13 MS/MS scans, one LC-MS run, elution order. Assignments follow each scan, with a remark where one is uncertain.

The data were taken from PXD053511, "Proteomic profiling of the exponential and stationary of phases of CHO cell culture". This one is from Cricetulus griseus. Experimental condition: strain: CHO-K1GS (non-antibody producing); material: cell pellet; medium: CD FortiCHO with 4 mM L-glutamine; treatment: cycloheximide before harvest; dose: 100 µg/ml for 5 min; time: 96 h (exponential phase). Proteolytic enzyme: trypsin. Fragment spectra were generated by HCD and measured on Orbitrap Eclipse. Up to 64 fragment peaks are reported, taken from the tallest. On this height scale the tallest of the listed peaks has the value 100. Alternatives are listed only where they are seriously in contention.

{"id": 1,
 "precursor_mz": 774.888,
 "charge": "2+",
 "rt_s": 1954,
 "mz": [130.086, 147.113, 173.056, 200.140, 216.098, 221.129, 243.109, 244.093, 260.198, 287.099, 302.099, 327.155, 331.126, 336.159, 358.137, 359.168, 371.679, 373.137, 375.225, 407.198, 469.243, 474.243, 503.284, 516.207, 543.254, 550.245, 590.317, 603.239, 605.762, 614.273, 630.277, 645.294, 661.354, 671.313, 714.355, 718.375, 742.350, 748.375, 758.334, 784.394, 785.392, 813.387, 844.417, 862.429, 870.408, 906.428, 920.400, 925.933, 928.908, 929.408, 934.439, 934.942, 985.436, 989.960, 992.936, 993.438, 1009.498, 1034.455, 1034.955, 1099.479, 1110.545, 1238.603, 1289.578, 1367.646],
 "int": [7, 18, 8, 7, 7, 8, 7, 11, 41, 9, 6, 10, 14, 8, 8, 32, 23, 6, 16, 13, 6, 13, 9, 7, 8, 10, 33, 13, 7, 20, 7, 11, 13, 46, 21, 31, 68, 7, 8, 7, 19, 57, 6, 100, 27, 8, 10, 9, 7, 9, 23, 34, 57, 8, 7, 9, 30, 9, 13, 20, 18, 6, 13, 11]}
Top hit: unassigned
Observed mass: 1547.761 Da
Part of the spectrum fits: DSRPSQAAGDNQGDEAKEQTFSGGASQDIK/4 at m/z 774.36, with y1 at 147.113, y2 at 260.198, b3 at 359.168, y3 at 375.225, y4 at 503.284, b5 at 543.254, y5 at 590.317, y6 at 661.354, b6 at 671.313, y7 at 718.375, b7 at 742.350, b8 at 813.387, y9 at 862.429, b9 at 870.408, b10 at 985.436, y10 at 1009.498, b11 at 1099.479, y11 at 1110.545, y12 at 1238.603, y13 at 1367.646

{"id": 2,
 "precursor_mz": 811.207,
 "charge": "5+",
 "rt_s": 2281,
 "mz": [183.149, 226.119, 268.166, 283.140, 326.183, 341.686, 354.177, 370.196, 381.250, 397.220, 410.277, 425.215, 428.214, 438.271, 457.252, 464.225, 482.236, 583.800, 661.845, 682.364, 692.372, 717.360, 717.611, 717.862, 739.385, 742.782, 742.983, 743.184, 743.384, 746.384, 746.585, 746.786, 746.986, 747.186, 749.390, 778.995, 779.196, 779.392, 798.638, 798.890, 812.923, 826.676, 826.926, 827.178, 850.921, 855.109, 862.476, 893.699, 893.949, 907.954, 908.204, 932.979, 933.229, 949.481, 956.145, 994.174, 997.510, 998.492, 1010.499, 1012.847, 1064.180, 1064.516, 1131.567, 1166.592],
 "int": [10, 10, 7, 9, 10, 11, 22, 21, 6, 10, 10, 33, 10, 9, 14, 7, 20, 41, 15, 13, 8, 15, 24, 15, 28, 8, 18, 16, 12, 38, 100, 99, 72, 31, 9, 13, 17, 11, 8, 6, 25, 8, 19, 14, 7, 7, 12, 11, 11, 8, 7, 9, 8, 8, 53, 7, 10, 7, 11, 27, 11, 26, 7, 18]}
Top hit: unassigned
Observed mass: 4050.999 Da

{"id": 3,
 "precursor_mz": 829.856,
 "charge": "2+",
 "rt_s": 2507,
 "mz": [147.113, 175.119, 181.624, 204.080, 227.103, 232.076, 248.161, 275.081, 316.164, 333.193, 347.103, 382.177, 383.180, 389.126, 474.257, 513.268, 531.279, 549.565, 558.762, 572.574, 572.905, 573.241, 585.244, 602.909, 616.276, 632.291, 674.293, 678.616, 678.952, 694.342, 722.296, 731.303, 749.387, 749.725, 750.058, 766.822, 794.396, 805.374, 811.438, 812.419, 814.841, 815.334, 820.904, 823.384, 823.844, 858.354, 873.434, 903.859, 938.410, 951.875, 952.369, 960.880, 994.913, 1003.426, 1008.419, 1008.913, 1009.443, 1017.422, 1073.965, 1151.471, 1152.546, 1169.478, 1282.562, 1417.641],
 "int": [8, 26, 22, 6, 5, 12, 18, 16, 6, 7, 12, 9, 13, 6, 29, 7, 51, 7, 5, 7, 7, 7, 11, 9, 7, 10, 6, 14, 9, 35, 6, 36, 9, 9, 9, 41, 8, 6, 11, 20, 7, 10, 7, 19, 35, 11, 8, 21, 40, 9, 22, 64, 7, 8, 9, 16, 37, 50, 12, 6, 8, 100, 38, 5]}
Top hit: no reliable match
Observed mass: 1657.697 Da

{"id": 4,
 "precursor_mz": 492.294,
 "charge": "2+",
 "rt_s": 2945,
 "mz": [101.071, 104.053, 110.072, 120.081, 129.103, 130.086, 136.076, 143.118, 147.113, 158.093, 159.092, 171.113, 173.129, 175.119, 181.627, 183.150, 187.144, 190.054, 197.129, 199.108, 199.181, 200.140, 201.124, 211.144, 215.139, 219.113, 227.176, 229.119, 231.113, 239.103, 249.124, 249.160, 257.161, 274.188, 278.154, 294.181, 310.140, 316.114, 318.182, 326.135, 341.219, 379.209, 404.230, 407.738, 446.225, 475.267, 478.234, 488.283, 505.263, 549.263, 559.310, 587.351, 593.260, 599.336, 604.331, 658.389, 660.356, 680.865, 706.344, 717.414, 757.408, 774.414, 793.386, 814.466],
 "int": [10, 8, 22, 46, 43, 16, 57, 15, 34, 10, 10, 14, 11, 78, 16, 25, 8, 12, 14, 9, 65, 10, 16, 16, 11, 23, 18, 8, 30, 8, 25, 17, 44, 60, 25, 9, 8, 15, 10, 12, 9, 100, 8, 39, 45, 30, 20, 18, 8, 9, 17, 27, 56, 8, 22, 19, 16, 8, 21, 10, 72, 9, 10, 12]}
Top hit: IIPTLPSDK (fairly confident, 90%)
Share of listed intensity explained: 29%
Observed mass: 982.573 Da
Fragment annotation: y1-H2O at 129.103, y1-NH3 at 130.086, y1 at 147.113, a2 at 199.181, b2 at 227.176, y7²⁺ at 379.209, y4 at 446.225, y5 at 559.310, y6 at 660.356, y7 at 757.408

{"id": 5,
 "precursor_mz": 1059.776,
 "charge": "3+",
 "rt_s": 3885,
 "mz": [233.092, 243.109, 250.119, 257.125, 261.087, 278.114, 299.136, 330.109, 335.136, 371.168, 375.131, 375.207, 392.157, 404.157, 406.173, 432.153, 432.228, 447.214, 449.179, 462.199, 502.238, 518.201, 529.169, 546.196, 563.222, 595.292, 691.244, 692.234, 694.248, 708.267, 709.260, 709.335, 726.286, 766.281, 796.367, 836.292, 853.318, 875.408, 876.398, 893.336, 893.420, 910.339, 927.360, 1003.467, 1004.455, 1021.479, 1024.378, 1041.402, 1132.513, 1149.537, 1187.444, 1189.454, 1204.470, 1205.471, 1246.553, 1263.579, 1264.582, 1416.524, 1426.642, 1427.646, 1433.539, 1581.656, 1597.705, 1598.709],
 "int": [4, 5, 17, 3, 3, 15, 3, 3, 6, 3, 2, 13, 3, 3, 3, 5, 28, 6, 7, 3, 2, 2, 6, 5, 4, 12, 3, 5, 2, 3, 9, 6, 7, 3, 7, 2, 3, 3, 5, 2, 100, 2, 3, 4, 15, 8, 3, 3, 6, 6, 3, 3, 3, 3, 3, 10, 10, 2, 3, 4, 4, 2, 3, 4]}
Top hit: unidentified
Observed mass: 3176.306 Da

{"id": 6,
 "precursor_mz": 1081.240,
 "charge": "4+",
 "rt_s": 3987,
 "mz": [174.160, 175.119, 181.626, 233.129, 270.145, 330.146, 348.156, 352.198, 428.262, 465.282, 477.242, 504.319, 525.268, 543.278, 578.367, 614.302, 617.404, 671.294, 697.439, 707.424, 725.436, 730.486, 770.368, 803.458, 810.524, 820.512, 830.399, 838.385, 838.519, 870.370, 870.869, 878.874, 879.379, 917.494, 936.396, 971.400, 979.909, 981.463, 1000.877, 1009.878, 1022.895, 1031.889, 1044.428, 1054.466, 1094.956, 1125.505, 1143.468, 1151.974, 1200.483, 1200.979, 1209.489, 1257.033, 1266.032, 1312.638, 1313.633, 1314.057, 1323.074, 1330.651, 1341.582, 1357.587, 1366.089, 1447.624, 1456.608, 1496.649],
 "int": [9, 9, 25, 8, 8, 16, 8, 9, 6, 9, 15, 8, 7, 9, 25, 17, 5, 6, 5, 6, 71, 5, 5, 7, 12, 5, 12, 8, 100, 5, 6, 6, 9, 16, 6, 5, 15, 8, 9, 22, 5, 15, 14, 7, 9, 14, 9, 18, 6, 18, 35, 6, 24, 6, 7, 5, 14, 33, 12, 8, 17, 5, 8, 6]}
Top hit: unassigned
Observed mass: 4320.931 Da

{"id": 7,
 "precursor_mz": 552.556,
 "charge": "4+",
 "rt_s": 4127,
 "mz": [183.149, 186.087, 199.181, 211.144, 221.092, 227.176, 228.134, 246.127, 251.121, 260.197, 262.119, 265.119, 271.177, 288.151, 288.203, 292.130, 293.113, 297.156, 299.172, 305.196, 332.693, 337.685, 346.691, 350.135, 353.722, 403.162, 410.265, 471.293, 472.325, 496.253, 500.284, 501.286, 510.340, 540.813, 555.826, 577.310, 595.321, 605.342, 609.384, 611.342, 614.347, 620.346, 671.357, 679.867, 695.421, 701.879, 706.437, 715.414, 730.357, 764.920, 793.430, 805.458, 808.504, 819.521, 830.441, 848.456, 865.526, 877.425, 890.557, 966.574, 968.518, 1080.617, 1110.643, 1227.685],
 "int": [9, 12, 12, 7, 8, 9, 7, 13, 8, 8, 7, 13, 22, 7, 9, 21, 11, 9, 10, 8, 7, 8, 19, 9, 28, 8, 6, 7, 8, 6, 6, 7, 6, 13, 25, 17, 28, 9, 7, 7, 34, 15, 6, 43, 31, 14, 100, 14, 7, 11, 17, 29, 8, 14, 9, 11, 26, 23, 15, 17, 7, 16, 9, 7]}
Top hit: not identified
Observed mass: 2206.195 Da
Part of the spectrum fits: AGGLMFNTGIGQHILK/3 at m/z 552.97, with b3 at 186.087, y2 at 260.197, b4 at 299.172, y4 at 510.340, y6 at 695.421, y7 at 808.504, y8 at 865.526, y9 at 966.574, y10 at 1080.617, y11 at 1227.685

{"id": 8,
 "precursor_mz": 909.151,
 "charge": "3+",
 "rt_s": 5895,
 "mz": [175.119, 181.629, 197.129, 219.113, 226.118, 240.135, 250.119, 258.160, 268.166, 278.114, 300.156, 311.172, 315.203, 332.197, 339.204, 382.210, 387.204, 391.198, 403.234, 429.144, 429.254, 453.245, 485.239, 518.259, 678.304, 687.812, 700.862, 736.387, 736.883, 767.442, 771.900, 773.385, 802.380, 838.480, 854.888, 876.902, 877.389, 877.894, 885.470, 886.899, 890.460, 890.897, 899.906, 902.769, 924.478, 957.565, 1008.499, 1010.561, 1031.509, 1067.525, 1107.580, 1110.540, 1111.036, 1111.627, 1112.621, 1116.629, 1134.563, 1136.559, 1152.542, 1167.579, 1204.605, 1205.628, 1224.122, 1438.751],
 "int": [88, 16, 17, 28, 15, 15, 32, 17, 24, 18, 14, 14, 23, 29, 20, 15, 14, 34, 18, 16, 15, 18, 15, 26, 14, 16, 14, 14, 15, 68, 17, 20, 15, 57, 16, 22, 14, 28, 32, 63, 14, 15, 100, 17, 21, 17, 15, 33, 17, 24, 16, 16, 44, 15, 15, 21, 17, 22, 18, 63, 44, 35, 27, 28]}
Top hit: not identified
Observed mass: 2724.431 Da

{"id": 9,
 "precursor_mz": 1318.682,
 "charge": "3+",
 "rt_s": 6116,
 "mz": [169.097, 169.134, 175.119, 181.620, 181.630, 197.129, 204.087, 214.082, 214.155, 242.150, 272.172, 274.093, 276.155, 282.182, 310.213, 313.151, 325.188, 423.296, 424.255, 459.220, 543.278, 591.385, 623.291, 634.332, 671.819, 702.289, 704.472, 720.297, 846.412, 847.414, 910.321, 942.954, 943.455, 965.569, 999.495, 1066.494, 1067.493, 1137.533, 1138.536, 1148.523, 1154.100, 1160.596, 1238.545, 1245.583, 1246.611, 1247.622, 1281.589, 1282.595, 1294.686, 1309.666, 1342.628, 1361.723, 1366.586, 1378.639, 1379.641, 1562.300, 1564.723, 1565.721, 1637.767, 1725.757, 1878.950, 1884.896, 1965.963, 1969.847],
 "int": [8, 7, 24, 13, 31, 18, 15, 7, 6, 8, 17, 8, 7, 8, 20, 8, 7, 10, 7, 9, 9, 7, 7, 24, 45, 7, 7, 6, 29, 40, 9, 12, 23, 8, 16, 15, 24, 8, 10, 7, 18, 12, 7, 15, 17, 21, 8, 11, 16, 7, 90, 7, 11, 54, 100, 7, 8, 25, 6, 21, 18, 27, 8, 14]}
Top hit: unassigned
Observed mass: 3953.024 Da
Part of the spectrum fits: DGSDYEGWC(+57.02)WPGSAGYPDFTNPR/2 at m/z 1317.54, with y1 at 175.119, y2 at 272.172, y5 at 634.332, y7 at 846.412, b8 at 910.321, y9 at 1066.494, y10 at 1137.533, y12 at 1281.589, y13 at 1378.639, y14 at 1564.723

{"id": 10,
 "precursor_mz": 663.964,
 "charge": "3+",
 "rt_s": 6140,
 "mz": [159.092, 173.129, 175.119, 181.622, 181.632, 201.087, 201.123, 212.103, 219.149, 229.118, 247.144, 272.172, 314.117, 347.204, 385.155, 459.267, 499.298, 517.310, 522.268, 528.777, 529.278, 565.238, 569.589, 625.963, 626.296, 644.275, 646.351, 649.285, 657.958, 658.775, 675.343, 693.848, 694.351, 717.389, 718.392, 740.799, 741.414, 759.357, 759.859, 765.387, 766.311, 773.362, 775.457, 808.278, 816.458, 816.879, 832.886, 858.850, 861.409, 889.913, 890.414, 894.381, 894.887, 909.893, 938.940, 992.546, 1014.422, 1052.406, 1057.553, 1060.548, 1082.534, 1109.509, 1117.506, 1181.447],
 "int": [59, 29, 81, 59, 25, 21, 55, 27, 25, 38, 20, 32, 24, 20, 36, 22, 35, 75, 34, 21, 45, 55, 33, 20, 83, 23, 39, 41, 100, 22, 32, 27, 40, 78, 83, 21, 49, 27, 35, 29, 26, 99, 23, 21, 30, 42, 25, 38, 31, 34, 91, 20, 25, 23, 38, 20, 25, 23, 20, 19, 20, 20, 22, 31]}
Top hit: unidentified
Observed mass: 1988.870 Da

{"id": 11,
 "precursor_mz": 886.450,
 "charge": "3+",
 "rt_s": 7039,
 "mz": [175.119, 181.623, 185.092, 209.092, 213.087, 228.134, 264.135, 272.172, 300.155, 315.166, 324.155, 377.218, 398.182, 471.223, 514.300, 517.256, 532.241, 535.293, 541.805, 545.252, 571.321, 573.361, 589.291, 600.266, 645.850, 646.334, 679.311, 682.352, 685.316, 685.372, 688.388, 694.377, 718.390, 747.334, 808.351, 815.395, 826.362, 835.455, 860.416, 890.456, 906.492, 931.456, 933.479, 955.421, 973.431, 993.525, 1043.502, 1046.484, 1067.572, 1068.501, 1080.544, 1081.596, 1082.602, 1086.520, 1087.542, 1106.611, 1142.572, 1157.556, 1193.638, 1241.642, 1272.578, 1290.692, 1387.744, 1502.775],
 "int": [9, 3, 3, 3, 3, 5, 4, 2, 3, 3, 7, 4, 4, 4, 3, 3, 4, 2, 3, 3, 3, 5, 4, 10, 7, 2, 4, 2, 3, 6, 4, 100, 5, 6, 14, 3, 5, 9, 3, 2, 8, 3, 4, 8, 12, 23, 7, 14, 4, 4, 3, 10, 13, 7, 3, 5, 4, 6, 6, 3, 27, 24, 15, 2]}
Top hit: unidentified
Observed mass: 2656.328 Da
Part of the spectrum fits: EPPPEFEFIADPPSISAFDLDVVK/3 at m/z 887.11, with b3 at 324.155, y5 at 573.361, y6 at 688.388, b7 at 826.362, y7 at 835.455, y8 at 906.492, b8 at 973.431, y9 at 993.525, b9 at 1086.520, y10 at 1106.611, b10 at 1157.556, y11 at 1193.638, b11 at 1272.578, y12 at 1290.692, y13 at 1387.744, y14 at 1502.775

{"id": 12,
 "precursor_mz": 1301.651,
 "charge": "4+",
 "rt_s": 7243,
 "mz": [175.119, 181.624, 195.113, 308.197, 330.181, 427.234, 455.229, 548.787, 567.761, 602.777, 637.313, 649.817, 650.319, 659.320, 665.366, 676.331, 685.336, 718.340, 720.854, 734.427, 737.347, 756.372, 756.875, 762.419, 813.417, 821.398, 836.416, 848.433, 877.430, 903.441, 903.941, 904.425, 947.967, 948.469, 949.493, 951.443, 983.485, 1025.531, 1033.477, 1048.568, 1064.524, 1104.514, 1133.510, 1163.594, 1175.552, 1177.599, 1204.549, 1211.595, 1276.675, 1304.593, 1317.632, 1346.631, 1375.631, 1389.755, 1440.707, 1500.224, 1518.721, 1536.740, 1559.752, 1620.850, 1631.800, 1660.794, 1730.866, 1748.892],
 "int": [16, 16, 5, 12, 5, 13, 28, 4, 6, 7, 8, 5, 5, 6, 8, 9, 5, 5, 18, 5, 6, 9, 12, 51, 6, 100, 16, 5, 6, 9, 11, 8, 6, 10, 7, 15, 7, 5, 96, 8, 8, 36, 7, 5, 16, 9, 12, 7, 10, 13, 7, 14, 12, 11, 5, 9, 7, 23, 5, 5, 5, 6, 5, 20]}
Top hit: unknown
Observed mass: 5202.575 Da

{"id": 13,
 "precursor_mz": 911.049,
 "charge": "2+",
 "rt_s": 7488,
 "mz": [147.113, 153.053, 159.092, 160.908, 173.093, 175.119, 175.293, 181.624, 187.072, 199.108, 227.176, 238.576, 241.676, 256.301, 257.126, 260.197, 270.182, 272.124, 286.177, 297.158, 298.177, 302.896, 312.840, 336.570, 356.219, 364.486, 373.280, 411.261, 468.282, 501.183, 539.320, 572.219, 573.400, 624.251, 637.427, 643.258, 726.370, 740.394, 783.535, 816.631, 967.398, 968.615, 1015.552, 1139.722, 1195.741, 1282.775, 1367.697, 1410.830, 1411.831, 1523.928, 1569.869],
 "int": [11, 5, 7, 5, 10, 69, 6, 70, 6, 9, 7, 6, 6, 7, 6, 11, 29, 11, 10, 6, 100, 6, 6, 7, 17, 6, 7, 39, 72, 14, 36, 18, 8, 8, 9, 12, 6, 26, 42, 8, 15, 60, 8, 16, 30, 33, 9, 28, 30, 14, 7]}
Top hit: unassigned
Observed mass: 1820.083 Da